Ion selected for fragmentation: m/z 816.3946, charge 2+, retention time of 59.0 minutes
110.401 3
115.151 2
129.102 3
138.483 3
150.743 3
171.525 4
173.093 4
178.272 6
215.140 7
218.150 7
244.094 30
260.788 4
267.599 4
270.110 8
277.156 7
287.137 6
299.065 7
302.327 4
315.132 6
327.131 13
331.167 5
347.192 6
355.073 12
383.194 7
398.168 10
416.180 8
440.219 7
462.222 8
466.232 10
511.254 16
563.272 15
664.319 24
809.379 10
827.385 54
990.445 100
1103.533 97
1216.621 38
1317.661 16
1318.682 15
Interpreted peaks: 129.10 [y1-H2O]; 173.09 [AT internal]; 215.14 [TL internal]; 218.15 [y2]; 244.09 [b3]; 277.16 [LY internal]; 287.14 [a4]; 315.13 [b4]; 347.19 [y3]; 398.17 [b5-H2O]; 416.18 [b5]; 440.22 [LYY internal]; 462.22 [y4]; 511.25 [b6-H2O]; 563.27 [y5]; 664.32 [y6]; 809.38 [y7-H2O]; 827.39 [y7]; 990.45 [y8]; 1103.53 [y9]; 1216.62 [y10]; 1317.66 [y11]
Likeliest peptide: AGDATLLYYTTDEAK
How sure: 0.99
Could also be: none close
Calculated mass: 1630.7726 Da; Error: +1.2 ppm; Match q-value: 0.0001; Protein match: 1,4-dihydroxy-2-naphthoyl-CoA synthase (menB, Q99V48); Location: 238-252; Observed mass: 1630.775 Da; Order taken from the database: A1-D3, A14-K15

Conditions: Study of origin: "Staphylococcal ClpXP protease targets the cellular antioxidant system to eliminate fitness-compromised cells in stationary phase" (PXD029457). Sample source (organism): Staphylococcus aureus. Proteins were subjected to digestion with trypsin. The mass spectrometer was Orbitrap Fusion Lumos.